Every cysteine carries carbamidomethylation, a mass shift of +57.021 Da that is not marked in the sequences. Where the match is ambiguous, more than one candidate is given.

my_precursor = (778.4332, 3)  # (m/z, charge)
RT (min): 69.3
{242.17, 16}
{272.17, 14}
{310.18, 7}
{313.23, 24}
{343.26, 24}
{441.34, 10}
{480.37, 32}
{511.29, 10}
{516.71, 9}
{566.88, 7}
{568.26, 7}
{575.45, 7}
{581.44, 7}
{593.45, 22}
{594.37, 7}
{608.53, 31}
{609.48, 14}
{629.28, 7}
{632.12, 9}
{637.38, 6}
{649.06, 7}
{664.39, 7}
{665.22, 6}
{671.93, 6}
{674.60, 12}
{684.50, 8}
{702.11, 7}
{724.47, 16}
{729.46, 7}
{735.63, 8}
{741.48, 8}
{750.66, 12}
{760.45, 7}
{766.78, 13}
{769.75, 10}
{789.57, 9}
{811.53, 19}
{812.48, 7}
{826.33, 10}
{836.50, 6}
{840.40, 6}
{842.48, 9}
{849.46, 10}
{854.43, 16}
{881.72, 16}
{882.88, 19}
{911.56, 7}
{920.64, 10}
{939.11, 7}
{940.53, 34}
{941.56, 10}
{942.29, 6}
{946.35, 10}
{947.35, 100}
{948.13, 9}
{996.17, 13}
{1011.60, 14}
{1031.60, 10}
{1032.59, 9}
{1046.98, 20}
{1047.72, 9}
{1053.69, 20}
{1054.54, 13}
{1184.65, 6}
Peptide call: LQAKPVIVATQMLESMIHAPR (confident, 99%)
Chemical formula: C103H177N29O28S2
Precursor mass error: +0.8 ppm
Bonds covered: 16 of 20
Residues whose order the peaks leave open: L1-Q2, P5-V6, V8-A9, P20-R21
Peak assignments:
- y2, 272.17
- y3, 343.26
- y4, 480.37
- y5, 593.45
- y6, 724.47
- y7, 811.53
- y8, 940.53
- y9, 1053.69
- y10, 1184.65
- y17(2+), 947.35
- y18(3+), 674.60
- y19(2+), 1046.98
- b2, 242.17
- b3, 313.23
- b4, 441.34
- b6, 637.38
- b7, 750.66
- b9, 920.64
- b10(2+), 511.29
- b18(2+), 996.17
- b19(2+), 1031.60
- b12-18(2+) or y17(3+), 632.12
- y5 M+1, 594.37
- y7 M+1, 812.48
- y8 M+1, 941.56
- y9 M+1, 1054.54

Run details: Taxon: Cutibacterium granulosum DSM 20700. Enzyme used for proteolysis: trypsin. Instrument: Orbitrap Fusion Lumos; fragmentation: CID. MS2 resolution: low (0.5 m/z tolerance).